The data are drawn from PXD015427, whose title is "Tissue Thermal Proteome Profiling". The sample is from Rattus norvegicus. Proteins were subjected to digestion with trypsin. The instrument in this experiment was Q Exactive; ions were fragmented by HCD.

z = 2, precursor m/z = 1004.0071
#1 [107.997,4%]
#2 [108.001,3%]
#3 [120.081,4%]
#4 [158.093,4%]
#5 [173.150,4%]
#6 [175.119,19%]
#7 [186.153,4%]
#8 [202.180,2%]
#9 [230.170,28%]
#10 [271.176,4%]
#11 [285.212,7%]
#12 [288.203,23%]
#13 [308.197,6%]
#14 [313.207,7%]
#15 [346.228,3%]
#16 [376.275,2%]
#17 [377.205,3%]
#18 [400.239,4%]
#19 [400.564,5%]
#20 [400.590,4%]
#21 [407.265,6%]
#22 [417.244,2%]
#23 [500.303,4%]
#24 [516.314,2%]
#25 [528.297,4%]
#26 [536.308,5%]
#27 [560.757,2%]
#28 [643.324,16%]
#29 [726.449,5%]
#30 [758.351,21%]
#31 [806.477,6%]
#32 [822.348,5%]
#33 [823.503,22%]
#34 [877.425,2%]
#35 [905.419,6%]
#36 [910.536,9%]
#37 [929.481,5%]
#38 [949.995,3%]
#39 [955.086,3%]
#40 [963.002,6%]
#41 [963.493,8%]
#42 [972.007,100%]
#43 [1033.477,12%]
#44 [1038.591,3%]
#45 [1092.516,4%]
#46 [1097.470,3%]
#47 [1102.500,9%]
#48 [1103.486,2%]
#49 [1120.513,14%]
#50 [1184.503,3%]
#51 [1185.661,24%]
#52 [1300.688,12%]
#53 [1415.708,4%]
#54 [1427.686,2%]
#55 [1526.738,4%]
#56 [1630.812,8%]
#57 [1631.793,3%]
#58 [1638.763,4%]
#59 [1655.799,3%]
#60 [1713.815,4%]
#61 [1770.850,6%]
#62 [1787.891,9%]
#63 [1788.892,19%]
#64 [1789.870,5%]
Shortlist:
#1 (tmt)-M(ox)SQDDFQSPPIVELR 99%
Mods: a TMT 6/10/11-plex tag on the N-terminus and oxidation on M1 | Molecular formula: C84[13C]4H140N21[15N]O29S | Theoretical neutral mass: 2005.9982 Da | Precursor error: +0.7 ppm | Share of listed intensity explained: 73% | Bond coverage: 12 of 14 | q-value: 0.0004 | Species: Rattus norvegicus | Observed mass: 2006.000 Da
Matched peaks:
#1 [107.997,4%] [none]
#2 [108.001,3%] [none]
#3 [120.081,4%] [F immonium]
#4 [158.093,4%] [y_1-NH3]
#5 [173.150,4%] [none]
#6 [175.119,19%] [y_1]
#7 [186.153,4%] [none]
#8 [202.180,2%] [none]
#9 [230.170,28%] [cleaved tag]
#10 [271.176,4%] [y_2-NH3]
#11 [285.212,7%] [none]
#12 [288.203,23%] [y_2]
#13 [308.197,6%] [PPI internal]
#14 [313.207,7%] [none]
#15 [346.228,3%] [none]
#16 [376.275,2%] [none]
#17 [377.205,3%] [b_1]
#18 [400.239,4%] [b_2-CH4SO]
#19 [400.564,5%] [none]
#20 [400.590,4%] [none]
#21 [407.265,6%] [PPIV internal]
#22 [417.244,2%] [y_3]
#23 [500.303,4%] [none]
#24 [516.314,2%] [y_4]
#25 [528.297,4%] [b_3-CH4SO]
#26 [536.308,5%] [PPIVE internal]
#27 [560.757,2%] [none]
#28 [643.324,16%] [b_4-CH4SO]
#29 [726.449,5%] [y_6]
#30 [758.351,21%] [b_5-CH4SO]
#31 [806.477,6%] [y_7-NH3]
#32 [822.348,5%] [b_5]
#33 [823.503,22%] [y_7]
#34 [877.425,2%] [none]
#35 [905.419,6%] [b_6-CH4SO]
#36 [910.536,9%] [y_8]
#37 [929.481,5%] [none]
#38 [949.995,3%] [none]
#39 [955.086,3%] [none]
#40 [963.002,6%] [none]
#41 [963.493,8%] [none]
#42 [972.007,100%] [precursor-CH4SO++]
#43 [1033.477,12%] [b_7-CH4SO]
#44 [1038.591,3%] [y_9]
#45 [1092.516,4%] [none]
#46 [1097.470,3%] [b_7]
#47 [1102.500,9%] [none]
#48 [1103.486,2%] [none]
#49 [1120.513,14%] [b_8-CH4SO]
#50 [1184.503,3%] [b_8]
#51 [1185.661,24%] [y_10]
#52 [1300.688,12%] [y_11]
#53 [1415.708,4%] [y_12]
#54 [1427.686,2%] [none]
#55 [1526.738,4%] [y_13-NH3]
#56 [1630.812,8%] [y_14]
#57 [1631.793,3%] [none]
#58 [1638.763,4%] [none]
#59 [1655.799,3%] [b_13-CH4SO]
#60 [1713.815,4%] [none]
#61 [1770.850,6%] [none]
#62 [1787.891,9%] [none]
#63 [1788.892,19%] [none]
#64 [1789.870,5%] [none]